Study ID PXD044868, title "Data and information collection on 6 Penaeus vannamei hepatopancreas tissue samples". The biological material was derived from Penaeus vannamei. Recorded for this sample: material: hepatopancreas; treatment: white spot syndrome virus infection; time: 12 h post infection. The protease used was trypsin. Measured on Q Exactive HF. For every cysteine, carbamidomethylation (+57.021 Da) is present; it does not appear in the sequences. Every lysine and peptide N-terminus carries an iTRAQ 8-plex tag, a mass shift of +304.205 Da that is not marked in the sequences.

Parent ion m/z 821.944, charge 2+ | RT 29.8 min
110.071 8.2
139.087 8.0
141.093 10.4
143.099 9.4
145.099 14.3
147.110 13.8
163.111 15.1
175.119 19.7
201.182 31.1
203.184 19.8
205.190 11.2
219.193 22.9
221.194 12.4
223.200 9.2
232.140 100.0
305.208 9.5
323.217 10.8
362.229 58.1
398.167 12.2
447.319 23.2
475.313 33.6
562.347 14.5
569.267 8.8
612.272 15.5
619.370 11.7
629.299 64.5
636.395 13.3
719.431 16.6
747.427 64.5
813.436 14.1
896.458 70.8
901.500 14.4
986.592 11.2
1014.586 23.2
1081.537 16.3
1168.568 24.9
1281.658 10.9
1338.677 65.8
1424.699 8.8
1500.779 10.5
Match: GLSGQPGLPGQDGR [99%]
Modifications: only the fixed ones; Monoisotopic mass: 1641.8741 Da; Intensity explained: 66%; Backbone bonds with an ion: 9 of 13; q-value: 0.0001; From protein: Collagen IV NC1 domain-containing protein (C7M84_013054, A0A3R7QIQ8); Position in protein: 128-141; Species: Penaeus vannamei; Measured neutral mass: 1641.873 Da; Stretches of unproven order: P6-G7, P9-D12
Fragment annotation:
110.071 8.2 ?
139.087 8.0 ?
141.093 10.4 ?
143.099 9.4 ?
145.099 14.3 ?
147.110 13.8 ?
163.111 15.1 ?
175.119 19.7 y1
201.182 31.1 ?
203.184 19.8 ?
205.190 11.2 ?
219.193 22.9 ?
221.194 12.4 ?
223.200 9.2 ?
232.140 100.0 y2
305.208 9.5 ?
323.217 10.8 ?
362.229 58.1 b1
398.167 12.2 int PGQD
447.319 23.2 a2
475.313 33.6 b2
562.347 14.5 b3
569.267 8.8 ?
612.272 15.5 y6-NH3
619.370 11.7 b4
629.299 64.5 y6
636.395 13.3 ?
719.431 16.6 a5
747.427 64.5 b5
813.436 14.1 parent-NH3²⁺
896.458 70.8 y9
901.500 14.4 b7
986.592 11.2 a8
1014.586 23.2 b8
1081.537 16.3 y11
1168.568 24.9 y12
1281.658 10.9 y13
1338.677 65.8 ?
1424.699 8.8 ?
1500.779 10.5 ?